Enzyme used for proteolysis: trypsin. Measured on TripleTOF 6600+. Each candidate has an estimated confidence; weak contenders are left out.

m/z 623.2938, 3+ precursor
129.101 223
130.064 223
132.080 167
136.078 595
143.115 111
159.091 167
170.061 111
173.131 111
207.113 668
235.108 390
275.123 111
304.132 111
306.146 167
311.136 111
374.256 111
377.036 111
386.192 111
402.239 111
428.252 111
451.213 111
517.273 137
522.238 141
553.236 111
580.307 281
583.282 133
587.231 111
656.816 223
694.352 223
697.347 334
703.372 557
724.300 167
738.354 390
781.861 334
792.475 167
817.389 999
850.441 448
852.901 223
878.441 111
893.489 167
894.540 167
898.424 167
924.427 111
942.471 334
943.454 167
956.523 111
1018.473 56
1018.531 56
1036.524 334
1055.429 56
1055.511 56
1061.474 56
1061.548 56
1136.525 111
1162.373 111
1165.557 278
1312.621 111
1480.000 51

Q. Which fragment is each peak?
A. 374.26: y(3); 703.37: y(6); 850.44: y(7); 1036.52: y(8); 1165.56: y(9); 583.28: y(9)^2+; 1312.62: y(10); 656.82: y(10)^2+; 738.35: y(11)^2+; 781.86: y(12)^2+; 817.39: y(13)^2+; 852.90: y(14)^2+; 235.11: b(2); 306.15: b(3); 207.11: a(2); 311.14: internal YF; 136.08: imm Y; 159.09: imm W

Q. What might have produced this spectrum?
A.
1. YAASYFEWFAEEAKR (very high)

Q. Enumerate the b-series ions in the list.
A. b2 and b3.

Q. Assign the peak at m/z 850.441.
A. mz=850.441; ion=y(7); description=the last 7 residues (FAEEAKR), charge 1+